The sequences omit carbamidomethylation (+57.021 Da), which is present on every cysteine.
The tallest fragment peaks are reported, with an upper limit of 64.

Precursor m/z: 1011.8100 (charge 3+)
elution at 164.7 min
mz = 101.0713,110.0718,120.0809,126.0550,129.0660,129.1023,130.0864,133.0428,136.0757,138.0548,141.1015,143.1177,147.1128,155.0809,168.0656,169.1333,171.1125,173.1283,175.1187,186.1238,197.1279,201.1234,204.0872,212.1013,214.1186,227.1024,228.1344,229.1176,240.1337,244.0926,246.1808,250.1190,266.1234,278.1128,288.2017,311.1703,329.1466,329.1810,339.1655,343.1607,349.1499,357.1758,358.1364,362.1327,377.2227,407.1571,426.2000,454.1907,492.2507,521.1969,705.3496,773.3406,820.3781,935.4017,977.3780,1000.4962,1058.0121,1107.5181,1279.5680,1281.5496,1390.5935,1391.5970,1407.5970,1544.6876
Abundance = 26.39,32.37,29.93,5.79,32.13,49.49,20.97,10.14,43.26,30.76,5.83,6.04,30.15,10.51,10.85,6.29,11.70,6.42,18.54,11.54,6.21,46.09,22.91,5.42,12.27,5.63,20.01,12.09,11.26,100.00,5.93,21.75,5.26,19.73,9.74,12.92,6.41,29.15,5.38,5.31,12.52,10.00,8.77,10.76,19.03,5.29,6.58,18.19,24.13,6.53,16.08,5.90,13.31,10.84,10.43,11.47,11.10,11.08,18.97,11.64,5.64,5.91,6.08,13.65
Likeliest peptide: GADINYANVDGLTALHQACIDDNVDMVK as its M+1 isotope (confidence 90%)
Theoretical neutral mass: 3031.4015 Da; Bonds covered: 16 of 27; Protein match: Protein phosphatase 1 regulatory subunit 12A (PPP1R12A, O14974); Position in protein: 63-90; Residues whose order the peaks leave open: G1-A2, N5-N8, G11-L15, A18-I20, N23-V24
Ion assignments:
a2: 101.0713
immonium H: 110.0718
b2: 129.0660
y1-H2O: 129.1023
y1-NH3: 130.0864
immonium C(cam): 133.0428
immonium Y: 136.0757
GL-CO internal: 143.1177
y1: 147.1128
GL internal: 171.1125
NV-CO internal: 186.1238
DI-CO internal: 201.1234
NV internal: 214.1186
IN internal: 228.1344
DI internal: 229.1176
b3: 244.0926
y2: 246.1808
NY-CO internal: 250.1190
HQ internal: 266.1234
NY internal: 278.1128
NVD internal: 329.1466
a4: 329.1810
b4-H2O: 339.1655
DIN internal: 343.1607
NYA internal: 349.1499
b4: 357.1758
y3: 377.2227
b5-NH3: 454.1907
y4: 492.2507
y6: 705.3496
y7: 820.3781
y8: 935.4017
y18++: 1000.4962
y19++: 1058.0121
y20++: 1107.5181
y11: 1279.5680
y12-NH3: 1390.5935
y12-NH3 iso1: 1391.5970
y12: 1407.5970
y13: 1544.6876

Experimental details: organism=Homo sapiens. Sample details: material: peripheral blood mononuclear cells; treatment: inflammatory stimulation plus dexamethasone; extract: nuclear proteins; method: Q Exactive LC-MS/MS. Protein digestion was performed with trypsin. Ion dissociation was performed by HCD.